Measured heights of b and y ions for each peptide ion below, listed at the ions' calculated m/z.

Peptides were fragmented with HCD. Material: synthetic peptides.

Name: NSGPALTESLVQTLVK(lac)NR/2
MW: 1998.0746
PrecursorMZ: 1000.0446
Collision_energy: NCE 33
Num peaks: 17
175.119 326 y(1)
202.082 101 b(2)
289.162 132 y(2)
427.194 95 b(5)
489.278 258 y(3)
540.278 58 b(6)
588.346 184 y(4)
701.430 154 y(5)
802.478 249 y(6)
930.537 598 y(7)
1029.605 545 y(8)
1142.689 243 y(9)
1229.721 567 y(10)
1358.764 494 y(11)
1459.812 999 y(12)
1572.896 259 y(13)
1643.933 59 y(14)

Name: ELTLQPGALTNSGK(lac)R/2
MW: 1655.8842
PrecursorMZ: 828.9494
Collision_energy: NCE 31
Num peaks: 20
175.119 237 y(1)
243.134 143 b(2)
344.182 188 b(3)
375.235 12 y(2)
432.257 18 y(3)
457.266 124 b(4)
488.265 6 y(9)^2+
536.791 69 y(10)^2+
585.324 23 b(5)
633.331 61 y(5)
682.377 33 b(6)
734.379 95 y(6)
739.398 3 b(7)
847.463 42 y(7)
918.500 21 y(8)
975.522 51 y(9)
1072.575 999 y(10)
1200.633 135 y(11)
1313.717 19 y(12)
1414.765 19 y(13)

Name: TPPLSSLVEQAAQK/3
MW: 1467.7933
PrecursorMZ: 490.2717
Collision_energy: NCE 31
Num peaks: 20
138.089 42 y(2)^2+
147.113 596 y(1)
199.108 146 b(2)
273.156 33 y(5)^2+
275.171 143 y(2)
296.160 70 b(3)
346.208 147 y(3)
409.245 43 b(4)
417.246 432 y(4)
496.277 53 b(5)
545.304 362 y(5)
583.309 241 b(6)
587.327 60 y(11)^2+
635.854 107 y(12)^2+
674.347 999 y(6)
696.393 536 b(7)
773.415 264 y(7)
795.461 175 b(8)
886.499 7 y(8)
1173.647 12 y(11)

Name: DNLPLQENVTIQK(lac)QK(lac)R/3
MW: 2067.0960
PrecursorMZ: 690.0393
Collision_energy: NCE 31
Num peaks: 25
175.119 999 y(1)
230.077 508 b(2)
252.150 12 y(3)^2+
343.161 118 b(3)
352.208 20 y(4)^2+
375.235 59 y(2)
472.780 27 y(6)^2+
503.294 231 y(3)
523.304 7 y(7)^2+
681.357 116 b(6)
703.410 146 y(4)
758.410 20 y(11)^2+
783.412 3 b(13)^2+
810.399 83 b(7)
831.468 194 y(5)
863.478 63 y(13)^2+
924.442 20 b(8)
944.552 156 y(6)
947.499 7 b(15)^2+
1023.511 19 b(9)
1045.600 131 y(7)
1144.668 24 y(8)
1258.711 26 y(9)
1387.754 13 y(10)
1515.812 19 y(11)

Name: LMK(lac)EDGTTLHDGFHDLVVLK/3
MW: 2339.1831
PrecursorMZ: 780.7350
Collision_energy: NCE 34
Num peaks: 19
147.113 999 y(1)
245.132 264 b(2)
260.197 707 y(2)
286.213 139 y(5)^2+
359.265 520 y(3)
445.248 406 b(3)
458.334 188 y(4)
571.418 224 y(5)
640.343 147 y(11)^2+
747.409 171 y(13)^2+
826.444 182 y(15)^2+
883.957 342 y(16)^2+
885.394 223 b(15)^2+
948.479 627 y(17)^2+
1027.594 311 y(9)
1048.537 405 y(18)^2+
1142.620 290 y(10)
1279.679 361 y(11)
1392.763 145 y(12)

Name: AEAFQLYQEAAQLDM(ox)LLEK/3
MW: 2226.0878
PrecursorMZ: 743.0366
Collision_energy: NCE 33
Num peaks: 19
147.113 362 y(1)
201.087 999 b(2)
272.124 565 b(3)
276.155 297 y(2)
389.239 296 y(3)
419.193 138 b(4)
502.324 181 y(4)
547.251 214 b(5)
649.359 300 y(5)
660.335 316 b(6)
764.386 713 y(6)
823.398 208 b(7)
877.470 640 y(7)
951.457 126 b(8)
1005.529 323 y(8)
1076.566 386 y(9)
1080.500 176 b(9)
1147.603 245 y(10)
1276.645 138 y(11)

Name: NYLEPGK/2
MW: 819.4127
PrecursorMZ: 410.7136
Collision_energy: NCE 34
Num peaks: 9
147.113 141 y(1)
204.134 229 y(2)
272.160 6 y(5)^2+
278.114 36 b(2)
301.187 999 y(3)
391.198 25 b(3)
430.230 99 y(4)
543.314 83 y(5)
706.377 16 y(6)

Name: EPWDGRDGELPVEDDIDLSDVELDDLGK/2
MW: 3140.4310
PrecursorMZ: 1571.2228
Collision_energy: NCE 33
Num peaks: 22
147.113 171 y(1)
204.134 790 y(2)
317.218 999 y(3)
432.245 864 y(4)
547.272 579 y(5)
660.356 749 y(6)
789.399 384 y(7)
856.358 280 b(7)
888.467 516 y(8)
913.380 169 b(8)
1003.494 102 y(9)
1042.422 534 b(9)
1090.526 256 y(10)
1127.493 203 b(20)^2+
1155.506 470 b(10)
1203.610 420 y(11)
1307.622 122 y(24)^2+
1318.637 141 y(12)
1431.721 120 y(13)
1480.670 164 b(13)
1710.724 129 b(15)
1986.939 107 y(18)